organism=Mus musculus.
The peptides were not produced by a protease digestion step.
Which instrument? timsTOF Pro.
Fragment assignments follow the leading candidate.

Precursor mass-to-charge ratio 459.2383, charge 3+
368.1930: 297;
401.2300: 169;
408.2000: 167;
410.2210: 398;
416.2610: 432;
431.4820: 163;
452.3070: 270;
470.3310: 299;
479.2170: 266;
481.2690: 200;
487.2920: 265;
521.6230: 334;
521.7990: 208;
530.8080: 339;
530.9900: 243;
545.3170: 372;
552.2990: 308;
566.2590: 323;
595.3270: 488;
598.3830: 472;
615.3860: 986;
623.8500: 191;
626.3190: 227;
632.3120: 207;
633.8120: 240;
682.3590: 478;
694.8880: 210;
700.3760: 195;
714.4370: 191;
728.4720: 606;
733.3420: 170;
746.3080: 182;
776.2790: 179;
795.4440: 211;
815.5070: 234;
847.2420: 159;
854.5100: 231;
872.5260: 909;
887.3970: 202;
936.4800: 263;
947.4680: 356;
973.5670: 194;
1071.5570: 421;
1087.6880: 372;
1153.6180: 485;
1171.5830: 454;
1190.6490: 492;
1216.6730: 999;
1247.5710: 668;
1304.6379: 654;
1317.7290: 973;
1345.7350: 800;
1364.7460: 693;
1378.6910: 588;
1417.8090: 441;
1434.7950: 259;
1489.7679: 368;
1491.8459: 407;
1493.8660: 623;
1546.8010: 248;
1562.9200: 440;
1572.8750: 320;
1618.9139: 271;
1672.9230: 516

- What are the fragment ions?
  416.2610: y3, 615.3860: y5, 728.4720: y6, 815.5070: y7, 872.5260: y8, 973.5670: y9, 487.2920: y9++, 530.8080: y10++, 595.3270: y11++, 854.5100: y8-H2O, 521.7990: y10-H2O++

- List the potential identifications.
  1. ADESTGSIAKRLQ (0.90)

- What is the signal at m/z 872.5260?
  m/z 872.5260 is y8: the last 8 residues (GSIAKRLQ), charge 1+.

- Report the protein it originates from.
  Fructose-bisphosphate aldolase A (Aldoa, P05064), residues 33 to 45; it is shared, with other genes numbering 1.

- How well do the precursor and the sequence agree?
  Computed m/z 459.2440, giving -12.5 ppm error.